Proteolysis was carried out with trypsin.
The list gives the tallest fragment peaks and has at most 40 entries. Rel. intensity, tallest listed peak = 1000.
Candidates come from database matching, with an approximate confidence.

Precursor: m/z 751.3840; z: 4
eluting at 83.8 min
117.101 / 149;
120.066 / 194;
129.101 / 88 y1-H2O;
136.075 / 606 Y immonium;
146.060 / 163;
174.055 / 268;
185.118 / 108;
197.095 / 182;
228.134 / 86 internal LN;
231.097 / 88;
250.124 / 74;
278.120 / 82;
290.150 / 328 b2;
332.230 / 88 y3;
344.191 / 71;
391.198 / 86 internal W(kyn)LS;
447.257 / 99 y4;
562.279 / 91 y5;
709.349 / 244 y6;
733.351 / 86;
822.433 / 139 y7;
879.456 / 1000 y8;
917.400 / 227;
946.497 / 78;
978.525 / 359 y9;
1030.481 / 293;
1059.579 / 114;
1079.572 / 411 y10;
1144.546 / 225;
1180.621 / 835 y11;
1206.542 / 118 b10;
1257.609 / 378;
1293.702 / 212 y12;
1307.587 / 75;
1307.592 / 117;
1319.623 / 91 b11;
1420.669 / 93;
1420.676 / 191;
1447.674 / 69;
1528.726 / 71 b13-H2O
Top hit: VW(kyn)LSFTHDTDILNYLTTVGLFDDGKK
Confidence in the match: highly likely
Mods: oxidation to kynurenine on W2
Share of listed intensity explained: 60%
Bond coverage: 13 of 25
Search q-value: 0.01
Neutral mass: 3001.507 Da